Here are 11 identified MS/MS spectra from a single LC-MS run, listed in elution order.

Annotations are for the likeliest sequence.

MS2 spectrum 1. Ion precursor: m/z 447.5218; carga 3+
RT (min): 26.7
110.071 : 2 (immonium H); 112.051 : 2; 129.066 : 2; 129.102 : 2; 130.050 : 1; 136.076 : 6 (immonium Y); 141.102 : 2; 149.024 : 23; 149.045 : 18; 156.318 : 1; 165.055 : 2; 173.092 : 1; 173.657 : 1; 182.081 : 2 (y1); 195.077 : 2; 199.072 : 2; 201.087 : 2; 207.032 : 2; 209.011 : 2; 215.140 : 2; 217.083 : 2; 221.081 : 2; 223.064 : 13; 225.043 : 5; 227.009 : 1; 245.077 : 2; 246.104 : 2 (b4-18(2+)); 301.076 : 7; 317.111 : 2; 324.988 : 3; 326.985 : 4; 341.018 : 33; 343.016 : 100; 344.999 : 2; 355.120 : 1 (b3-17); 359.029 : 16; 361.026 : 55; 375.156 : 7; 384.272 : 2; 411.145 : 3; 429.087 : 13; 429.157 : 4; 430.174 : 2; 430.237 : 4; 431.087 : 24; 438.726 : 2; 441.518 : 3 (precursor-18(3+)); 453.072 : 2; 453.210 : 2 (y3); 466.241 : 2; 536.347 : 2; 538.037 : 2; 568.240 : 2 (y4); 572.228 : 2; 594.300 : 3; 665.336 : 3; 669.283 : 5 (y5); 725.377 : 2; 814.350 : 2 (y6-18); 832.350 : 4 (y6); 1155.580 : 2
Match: QENHYTDRDY [fairly confident, 90%]
Protein: Nuclear speckle splicing regulatory protein 1 (NSRP1, Q9H0G5) | Protein positions: 328-337

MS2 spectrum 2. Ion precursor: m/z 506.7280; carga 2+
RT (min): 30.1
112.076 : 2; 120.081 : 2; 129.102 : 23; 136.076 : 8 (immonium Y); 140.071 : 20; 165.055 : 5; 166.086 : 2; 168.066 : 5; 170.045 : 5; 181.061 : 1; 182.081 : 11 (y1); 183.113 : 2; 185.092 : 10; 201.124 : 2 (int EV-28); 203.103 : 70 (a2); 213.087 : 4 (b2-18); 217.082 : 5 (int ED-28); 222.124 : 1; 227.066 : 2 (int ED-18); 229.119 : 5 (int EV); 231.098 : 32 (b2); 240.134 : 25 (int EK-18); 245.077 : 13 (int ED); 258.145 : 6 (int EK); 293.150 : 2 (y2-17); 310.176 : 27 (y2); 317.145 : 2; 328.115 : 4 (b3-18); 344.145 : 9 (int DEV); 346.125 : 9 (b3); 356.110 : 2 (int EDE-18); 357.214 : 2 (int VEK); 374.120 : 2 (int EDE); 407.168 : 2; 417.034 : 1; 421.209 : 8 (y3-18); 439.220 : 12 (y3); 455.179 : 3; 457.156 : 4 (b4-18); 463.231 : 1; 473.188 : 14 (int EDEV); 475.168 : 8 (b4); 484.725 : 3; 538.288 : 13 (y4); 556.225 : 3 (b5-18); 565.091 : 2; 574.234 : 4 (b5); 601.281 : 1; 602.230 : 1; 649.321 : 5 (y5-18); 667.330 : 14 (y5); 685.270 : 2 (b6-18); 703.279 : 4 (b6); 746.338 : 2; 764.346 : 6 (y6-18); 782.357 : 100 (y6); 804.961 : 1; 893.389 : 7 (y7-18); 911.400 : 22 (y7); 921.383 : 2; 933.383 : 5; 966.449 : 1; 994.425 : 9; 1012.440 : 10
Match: TEDEVEKY [confident, 99%]
Protein: Tropomyosin beta chain (TPM2, P07951) | Protein positions: 53-60

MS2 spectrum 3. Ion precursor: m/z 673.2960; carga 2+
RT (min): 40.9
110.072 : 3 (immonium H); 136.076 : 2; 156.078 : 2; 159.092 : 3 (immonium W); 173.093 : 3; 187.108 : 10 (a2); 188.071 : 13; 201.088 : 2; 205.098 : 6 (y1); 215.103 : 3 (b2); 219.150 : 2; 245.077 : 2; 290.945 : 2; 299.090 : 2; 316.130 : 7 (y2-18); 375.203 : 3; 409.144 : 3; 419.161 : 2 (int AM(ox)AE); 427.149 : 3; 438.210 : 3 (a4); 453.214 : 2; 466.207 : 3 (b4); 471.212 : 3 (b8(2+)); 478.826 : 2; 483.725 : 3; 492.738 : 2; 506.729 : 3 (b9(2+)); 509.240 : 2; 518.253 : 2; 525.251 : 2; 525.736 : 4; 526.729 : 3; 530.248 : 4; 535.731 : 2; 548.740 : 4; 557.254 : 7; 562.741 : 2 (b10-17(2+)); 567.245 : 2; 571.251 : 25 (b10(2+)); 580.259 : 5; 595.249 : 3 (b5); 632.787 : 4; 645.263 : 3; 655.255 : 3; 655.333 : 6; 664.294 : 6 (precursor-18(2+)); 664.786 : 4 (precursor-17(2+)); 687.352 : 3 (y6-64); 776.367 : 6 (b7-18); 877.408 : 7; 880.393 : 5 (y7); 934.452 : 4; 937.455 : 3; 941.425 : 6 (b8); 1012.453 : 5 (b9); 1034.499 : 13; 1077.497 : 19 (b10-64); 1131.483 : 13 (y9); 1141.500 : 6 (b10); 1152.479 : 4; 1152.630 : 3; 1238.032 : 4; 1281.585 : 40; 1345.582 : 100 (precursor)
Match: DVNHEKAM(ox)AEW [confident, 99%]
Protein: Splicing regulator SDE2 (SDE2, Q6IQ49) | Protein positions: 111-121

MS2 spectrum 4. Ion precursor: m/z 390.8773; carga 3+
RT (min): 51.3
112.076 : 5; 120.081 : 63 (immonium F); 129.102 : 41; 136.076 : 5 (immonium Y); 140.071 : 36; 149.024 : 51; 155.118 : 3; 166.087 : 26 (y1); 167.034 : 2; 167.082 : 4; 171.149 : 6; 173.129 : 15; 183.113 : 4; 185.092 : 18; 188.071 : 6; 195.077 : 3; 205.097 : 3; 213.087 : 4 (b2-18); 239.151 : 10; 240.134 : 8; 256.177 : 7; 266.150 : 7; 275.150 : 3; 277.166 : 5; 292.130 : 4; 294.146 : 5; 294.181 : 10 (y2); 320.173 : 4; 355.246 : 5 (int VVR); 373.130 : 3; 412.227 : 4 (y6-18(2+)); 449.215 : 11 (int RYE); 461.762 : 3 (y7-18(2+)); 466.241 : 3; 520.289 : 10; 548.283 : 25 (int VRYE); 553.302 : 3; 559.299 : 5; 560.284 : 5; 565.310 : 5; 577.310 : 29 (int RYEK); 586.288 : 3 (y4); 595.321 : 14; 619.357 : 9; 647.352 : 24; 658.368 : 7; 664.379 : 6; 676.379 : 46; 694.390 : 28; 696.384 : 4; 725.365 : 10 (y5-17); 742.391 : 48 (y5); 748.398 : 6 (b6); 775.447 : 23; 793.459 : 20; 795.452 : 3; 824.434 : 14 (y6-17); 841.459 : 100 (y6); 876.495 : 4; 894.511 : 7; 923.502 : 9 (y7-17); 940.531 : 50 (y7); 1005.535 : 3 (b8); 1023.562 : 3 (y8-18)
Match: ETVVRYEKF [confident, 99%]
Protein: Exportin-T (XPOT, O43592) | Protein positions: 504-512

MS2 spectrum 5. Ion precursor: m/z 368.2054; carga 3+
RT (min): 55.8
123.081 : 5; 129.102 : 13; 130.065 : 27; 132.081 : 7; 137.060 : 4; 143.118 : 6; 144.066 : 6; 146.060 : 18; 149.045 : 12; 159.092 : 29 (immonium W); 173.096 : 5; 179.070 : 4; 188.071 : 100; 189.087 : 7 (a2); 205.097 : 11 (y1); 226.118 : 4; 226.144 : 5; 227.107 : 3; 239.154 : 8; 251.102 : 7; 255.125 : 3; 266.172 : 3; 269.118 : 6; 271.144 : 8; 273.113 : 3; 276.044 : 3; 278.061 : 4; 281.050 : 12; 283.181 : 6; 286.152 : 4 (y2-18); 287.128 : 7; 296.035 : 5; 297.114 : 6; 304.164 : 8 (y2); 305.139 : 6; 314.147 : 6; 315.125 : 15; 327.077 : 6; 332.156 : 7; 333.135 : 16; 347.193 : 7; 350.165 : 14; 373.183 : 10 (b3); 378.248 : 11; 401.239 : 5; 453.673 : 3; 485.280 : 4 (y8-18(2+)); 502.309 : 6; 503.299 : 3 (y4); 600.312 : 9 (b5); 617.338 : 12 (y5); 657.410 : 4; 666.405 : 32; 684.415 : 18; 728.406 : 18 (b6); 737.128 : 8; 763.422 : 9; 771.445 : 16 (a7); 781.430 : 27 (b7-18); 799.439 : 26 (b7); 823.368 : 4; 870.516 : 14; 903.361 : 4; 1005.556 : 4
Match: DTRLNKAVW [confident, 99%]
Protein: Large ribosomal subunit protein eL31 (RPL31, P62899) | Protein positions: 65-73

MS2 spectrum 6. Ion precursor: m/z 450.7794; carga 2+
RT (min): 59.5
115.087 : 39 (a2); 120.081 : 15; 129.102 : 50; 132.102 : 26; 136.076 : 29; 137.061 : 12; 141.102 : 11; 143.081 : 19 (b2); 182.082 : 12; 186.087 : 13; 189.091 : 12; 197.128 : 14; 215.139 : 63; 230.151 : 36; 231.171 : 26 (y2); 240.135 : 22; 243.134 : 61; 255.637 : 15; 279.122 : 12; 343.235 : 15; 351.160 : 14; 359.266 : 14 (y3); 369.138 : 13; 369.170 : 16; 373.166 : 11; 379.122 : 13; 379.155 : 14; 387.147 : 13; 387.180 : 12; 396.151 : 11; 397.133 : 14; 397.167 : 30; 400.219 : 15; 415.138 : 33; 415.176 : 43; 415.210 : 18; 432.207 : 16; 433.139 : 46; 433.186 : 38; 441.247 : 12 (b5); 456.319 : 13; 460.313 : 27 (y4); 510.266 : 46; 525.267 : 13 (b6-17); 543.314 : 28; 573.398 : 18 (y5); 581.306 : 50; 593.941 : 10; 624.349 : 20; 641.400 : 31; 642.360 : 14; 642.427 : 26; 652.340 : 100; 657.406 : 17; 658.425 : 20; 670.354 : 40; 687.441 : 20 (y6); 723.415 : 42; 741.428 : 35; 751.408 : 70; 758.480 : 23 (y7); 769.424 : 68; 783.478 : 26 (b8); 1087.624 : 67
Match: AAANLTKIV [fairly confident, 90%]
Protein: NAD(P) transhydrogenase, mitochondrial (NNT, Q13423) | Protein positions: 733-741

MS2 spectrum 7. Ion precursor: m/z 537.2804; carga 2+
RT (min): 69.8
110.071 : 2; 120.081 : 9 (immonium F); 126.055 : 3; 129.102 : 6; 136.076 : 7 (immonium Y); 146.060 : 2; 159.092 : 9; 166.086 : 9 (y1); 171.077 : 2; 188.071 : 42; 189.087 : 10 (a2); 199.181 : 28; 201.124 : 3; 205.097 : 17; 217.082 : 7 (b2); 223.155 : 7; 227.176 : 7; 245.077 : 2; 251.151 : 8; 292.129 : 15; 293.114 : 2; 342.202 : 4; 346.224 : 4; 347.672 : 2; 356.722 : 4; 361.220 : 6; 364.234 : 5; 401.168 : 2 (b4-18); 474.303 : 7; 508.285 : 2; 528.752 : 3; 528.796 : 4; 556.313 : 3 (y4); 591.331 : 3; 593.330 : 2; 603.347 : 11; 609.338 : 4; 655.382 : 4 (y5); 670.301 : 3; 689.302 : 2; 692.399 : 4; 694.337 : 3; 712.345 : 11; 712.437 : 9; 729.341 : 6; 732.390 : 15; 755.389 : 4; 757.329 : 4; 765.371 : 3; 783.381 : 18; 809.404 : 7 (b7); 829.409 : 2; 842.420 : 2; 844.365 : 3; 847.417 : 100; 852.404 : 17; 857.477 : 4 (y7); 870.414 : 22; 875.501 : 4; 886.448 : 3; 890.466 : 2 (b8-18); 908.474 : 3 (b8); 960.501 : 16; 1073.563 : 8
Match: SETTVKYVF [fairly confident, 90%]
Protein: Laminin subunit gamma-1 (LAMC1, P11047) | Protein positions: 617-625
Likely co-fragmented peptide: HIISGTCASW, charge 2, m/z 537.76; its peaks: y1 (205.097) | b2 (251.151) | y2 (292.129) | b3 (364.234) | b5 (508.285) | b6 (609.338) | b7 (712.345) | b8 (783.381) | b9 (870.414)

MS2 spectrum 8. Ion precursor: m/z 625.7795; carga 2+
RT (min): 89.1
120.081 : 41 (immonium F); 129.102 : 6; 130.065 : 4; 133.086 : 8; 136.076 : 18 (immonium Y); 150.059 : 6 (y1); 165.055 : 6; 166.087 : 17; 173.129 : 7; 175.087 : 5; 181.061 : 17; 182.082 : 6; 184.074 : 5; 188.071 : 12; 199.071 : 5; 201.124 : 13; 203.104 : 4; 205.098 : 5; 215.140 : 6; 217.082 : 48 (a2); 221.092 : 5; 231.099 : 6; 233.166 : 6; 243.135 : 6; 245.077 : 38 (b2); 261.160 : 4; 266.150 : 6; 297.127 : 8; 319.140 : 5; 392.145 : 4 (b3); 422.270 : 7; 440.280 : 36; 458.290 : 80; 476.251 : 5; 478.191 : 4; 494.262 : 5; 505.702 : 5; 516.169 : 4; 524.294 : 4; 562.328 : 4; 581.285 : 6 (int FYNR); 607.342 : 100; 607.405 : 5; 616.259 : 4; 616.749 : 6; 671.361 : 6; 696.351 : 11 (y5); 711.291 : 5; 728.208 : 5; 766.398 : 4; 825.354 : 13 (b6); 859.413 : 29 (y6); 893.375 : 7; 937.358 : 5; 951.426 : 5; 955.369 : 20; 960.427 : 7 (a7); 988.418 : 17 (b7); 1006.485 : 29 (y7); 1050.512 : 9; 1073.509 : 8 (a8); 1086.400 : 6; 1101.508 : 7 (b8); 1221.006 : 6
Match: DEFYNRYIM [confident, 99%]
Protein: Serine/threonine-protein phosphatase 4 regulatory subunit 3A (PPP4R3A, Q6IN85) | Protein positions: 567-575

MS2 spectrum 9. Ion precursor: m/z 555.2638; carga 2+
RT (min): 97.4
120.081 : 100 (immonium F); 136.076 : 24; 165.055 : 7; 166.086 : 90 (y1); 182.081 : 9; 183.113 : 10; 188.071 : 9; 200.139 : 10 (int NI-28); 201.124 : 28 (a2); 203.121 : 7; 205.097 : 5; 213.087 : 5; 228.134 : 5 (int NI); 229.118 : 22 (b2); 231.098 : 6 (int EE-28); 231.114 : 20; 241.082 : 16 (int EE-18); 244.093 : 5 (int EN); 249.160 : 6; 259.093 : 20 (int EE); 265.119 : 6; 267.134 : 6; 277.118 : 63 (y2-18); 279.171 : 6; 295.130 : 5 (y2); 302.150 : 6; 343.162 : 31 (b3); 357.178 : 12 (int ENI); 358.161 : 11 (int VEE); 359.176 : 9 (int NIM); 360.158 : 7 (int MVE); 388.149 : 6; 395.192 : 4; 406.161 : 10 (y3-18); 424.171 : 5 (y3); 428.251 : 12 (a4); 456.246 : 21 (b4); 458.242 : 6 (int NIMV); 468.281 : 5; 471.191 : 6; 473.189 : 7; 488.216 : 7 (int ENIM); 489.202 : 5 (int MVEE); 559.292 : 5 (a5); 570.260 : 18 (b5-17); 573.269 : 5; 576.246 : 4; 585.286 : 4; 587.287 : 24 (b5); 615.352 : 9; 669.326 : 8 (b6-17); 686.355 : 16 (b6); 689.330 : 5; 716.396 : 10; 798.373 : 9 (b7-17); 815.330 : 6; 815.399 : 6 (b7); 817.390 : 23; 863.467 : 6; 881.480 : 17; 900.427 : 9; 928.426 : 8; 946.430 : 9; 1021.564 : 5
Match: VENIMVEEF [confident, 99%]
Protein: Tyrosine-protein kinase JAK1 (JAK1, P23458) | Protein positions: 661-669

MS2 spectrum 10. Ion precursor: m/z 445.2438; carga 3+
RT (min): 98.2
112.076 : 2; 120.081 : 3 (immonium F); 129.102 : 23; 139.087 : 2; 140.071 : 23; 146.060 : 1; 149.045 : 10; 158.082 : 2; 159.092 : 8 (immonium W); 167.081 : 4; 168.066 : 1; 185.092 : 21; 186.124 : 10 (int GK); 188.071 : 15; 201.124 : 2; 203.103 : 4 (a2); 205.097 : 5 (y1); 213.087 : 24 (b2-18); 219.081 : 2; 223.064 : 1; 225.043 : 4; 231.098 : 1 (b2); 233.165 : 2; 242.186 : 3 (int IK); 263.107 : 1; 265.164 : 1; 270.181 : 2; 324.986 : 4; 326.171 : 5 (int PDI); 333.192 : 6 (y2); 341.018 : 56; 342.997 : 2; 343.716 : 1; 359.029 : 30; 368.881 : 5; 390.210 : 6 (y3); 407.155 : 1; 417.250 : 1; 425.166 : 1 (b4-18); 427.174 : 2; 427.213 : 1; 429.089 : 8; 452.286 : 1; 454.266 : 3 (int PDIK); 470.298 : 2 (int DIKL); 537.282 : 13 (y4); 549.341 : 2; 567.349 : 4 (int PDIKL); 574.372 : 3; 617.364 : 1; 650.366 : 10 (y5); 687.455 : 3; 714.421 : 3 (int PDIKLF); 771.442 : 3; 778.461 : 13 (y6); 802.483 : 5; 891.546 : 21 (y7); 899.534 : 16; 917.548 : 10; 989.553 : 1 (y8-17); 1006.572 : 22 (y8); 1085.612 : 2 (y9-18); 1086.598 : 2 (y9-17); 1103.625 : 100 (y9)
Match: ETPDIKLFGKW [confident, 99%]
Protein: Small ribosomal subunit protein uS7 (RPS5, P46782) | Protein positions: 13-23

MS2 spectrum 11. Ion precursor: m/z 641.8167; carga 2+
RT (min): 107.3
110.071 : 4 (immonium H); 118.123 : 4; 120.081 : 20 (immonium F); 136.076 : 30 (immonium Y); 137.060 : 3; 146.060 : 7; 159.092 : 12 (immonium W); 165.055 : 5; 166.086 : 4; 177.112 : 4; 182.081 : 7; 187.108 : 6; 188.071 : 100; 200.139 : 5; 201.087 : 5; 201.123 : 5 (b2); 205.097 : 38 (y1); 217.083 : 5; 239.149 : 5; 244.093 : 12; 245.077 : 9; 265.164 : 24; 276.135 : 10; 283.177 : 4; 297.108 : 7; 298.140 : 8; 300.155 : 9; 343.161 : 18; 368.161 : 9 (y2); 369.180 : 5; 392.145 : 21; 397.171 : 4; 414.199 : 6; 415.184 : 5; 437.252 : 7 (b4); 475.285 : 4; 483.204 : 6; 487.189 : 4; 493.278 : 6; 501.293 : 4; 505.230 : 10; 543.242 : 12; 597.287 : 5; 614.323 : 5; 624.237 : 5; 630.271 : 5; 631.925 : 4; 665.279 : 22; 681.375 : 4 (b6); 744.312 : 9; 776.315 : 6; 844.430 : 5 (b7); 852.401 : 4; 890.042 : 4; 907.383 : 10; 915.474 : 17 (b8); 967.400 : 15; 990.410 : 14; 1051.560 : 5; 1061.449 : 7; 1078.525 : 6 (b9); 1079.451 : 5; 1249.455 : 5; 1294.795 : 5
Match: TVVHPFYAYW [confident, 99%]
Protein: DnaJ homolog subfamily C member 21 (DNAJC21, Q5F1R6) | Protein positions: 146-155
Likely co-fragmented peptide: DVMHFNYTAW, charge 2, m/z 642.28; its peaks: y2 (276.135) | b4 (483.204) | b5 (630.271) | b6 (744.312) | b7 (907.383)

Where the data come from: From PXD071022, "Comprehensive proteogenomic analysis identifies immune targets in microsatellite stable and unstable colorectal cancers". The sample was prepared from Homo sapiens. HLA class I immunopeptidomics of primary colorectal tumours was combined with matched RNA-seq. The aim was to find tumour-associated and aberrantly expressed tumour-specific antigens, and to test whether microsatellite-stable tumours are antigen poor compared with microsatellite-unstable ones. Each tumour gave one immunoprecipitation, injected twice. Sample details: material: primary tumor tissue (large intestine); clinical group: colorectal adenocarcinoma; extract: HLA class I peptides (W6/32 immunoprecipitation). A protease was not used on the sample before the peptides were measured. Instrument: Orbitrap Ascend.